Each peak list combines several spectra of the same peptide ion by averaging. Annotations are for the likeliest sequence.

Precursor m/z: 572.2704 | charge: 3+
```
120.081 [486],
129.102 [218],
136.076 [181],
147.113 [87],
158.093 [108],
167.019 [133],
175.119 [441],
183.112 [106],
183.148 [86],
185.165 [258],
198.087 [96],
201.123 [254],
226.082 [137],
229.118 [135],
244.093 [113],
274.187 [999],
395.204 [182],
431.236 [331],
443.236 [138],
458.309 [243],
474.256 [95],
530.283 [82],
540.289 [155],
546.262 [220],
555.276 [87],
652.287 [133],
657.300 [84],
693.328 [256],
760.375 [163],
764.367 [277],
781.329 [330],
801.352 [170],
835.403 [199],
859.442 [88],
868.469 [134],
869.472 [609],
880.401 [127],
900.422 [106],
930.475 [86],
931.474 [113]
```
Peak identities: y1 +R (175.119), y4 +QGA (431.236), y5 +D (546.262), y6 +F (693.328), y7 +A (764.367), y8 +A (835.403), b5 (652.287), b6 +E (781.329), b7 +V (880.401), y1-NH3 (158.093), imm(F) (120.081)
Ranking: {"TRC(cam)SFEVAAFDQGAR": "99%"}
Matched intensity: 35%

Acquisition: The biological material was derived from Escherichia coli. Fragment ions were generated by HCD.